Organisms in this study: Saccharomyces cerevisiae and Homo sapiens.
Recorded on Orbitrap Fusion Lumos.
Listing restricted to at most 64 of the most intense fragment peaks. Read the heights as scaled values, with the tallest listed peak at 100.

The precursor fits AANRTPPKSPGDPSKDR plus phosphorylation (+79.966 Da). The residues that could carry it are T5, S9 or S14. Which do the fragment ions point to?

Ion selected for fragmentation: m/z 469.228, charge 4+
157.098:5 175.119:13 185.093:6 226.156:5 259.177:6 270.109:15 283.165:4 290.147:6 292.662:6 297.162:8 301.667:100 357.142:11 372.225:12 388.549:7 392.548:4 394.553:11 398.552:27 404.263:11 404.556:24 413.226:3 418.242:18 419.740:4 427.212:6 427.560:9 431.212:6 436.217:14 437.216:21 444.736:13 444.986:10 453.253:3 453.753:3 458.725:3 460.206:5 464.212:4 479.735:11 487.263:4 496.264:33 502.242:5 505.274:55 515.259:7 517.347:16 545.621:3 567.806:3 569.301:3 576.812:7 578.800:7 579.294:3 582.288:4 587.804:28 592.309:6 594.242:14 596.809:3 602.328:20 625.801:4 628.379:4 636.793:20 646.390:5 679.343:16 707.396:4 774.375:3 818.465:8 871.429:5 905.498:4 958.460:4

The modification sits at T5, so the peptide is AANRT(ph)PPKSPGDPSKDR. T5 fits y12+++ at 427.560, y9++ at 479.735 and b5+ at 594.242; the alternative, S9, fails to. Ion evidence (y5++ at 301.667, y4+ at 505.274 and b12++ at 636.793) fits T5, not S14.

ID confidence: firm, 99%
Annotated peaks:
y1+ 175.119
y2+ 290.147
y3+ 418.242
y4+ 505.274
y5+ 602.328
y5++ 301.667
y7+ 774.375
y8+ 871.429
y8++ 436.217
y9+ 958.460
y9++ 479.735
y11++ 592.309
y12+++ 427.560
b4+ 413.226
b5+ 594.242
b8++ 458.725
b9++ 502.242
b12++ 636.793
y4-H2O+ 487.263
y5-H2O++ 292.662
y8-H2O++ 427.212
b5-H3PO4+ 496.264
b6-H3PO4++ 297.162
b8-H3PO4+ 818.465
b9-H3PO4+ 905.498
b9-H3PO4++ 453.253
b12-H3PO4++ 587.804
p-H3PO4++++ 444.736
int(SP-CO) 157.098
int(SP) 185.093
int(PK) 226.156
int(PGD) 270.109
int(SPGD) 357.142
int(PKSPGD) 582.288
p-H3PO4++++ isotope 444.986
b9-H3PO4++ isotope 453.753